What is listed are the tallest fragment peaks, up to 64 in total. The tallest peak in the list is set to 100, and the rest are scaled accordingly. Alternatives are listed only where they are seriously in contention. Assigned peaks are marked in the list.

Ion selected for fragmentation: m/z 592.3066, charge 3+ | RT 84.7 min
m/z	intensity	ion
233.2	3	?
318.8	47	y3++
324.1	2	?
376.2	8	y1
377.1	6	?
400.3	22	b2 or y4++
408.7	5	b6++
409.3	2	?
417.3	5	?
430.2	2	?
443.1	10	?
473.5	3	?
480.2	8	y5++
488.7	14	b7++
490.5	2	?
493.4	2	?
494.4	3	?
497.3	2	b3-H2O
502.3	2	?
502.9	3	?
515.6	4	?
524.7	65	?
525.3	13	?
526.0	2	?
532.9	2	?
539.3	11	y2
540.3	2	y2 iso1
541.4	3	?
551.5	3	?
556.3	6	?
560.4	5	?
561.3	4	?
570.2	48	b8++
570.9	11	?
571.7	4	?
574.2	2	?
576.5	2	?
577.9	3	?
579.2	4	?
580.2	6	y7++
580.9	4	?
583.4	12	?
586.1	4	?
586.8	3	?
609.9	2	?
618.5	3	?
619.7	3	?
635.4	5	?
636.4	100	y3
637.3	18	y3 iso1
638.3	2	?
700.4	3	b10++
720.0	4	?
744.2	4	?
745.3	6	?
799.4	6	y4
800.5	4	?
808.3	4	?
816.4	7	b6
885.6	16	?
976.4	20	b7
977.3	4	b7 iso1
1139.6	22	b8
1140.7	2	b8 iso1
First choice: (tmt)-GIDTEAC(cam)YPYK(tmt), 99%
Monoisotopic mass: 1773.9013 Da
Precursor error: -1.9 ppm
Cleavages seen: 6 of 10
Protein match: Cysteine proteinase 3 (PAPYR_4422, A0ABQ8UKC4)
Residues: 188-198
Taxon: Paratrimastix pyriformis
Neutral mass: 1773.898 Da
Order taken from the database: G1-T4, E5-A6

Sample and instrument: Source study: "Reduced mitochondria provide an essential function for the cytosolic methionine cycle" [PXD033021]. The sample was prepared from Paratrimastix pyriformis. The study maps the subcellular proteome of the free-living anaerobic flagellate Paratrimastix pyriformis, which has reduced mitochondria, using LOPIT. Differential centrifugation fractions were TMT-labelled, pooled into one multiplex and split into high-pH reversed-phase fractions, to assign proteins to organelles including those of one-carbon folate metabolism. Experimental condition: material: cells; tmt channels: differential centrifugation subcellular fractions (LOPIT). The sample was digested using trypsin. These are CID spectra acquired on Orbitrap Fusion. Fragment m/z values are accurate only to about 0.5.